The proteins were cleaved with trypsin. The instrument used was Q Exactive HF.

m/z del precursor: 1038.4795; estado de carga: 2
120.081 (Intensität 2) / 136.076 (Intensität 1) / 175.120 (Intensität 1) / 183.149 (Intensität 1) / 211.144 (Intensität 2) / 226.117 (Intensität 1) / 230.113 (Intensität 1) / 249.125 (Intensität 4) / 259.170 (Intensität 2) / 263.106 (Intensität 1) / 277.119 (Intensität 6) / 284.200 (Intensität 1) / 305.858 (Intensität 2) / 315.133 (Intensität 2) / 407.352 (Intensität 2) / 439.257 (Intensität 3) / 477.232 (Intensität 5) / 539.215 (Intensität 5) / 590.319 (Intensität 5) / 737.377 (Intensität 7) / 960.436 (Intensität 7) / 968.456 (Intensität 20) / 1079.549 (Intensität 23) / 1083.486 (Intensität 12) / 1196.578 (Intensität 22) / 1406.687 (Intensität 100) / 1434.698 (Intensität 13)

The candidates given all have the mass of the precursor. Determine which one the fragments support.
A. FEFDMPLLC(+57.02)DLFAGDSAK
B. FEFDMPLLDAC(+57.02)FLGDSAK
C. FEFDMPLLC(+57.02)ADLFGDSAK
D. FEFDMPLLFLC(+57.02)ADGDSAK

FEFDMPLLDAC(+57.02)FLGDSAK, candidate B.

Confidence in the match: 99%
Ion assignments: 120.08 Imm-F, 183.15 int(PL-CO), 211.14 int(PL), 249.13 a2, 277.12 b2, 439.26 int(PLLD), 477.23 y5, 539.22 b4, 590.32 y6, 737.38 y7, 968.46 y9, 1083.49 y10, 1196.58 y11, 1406.69 y13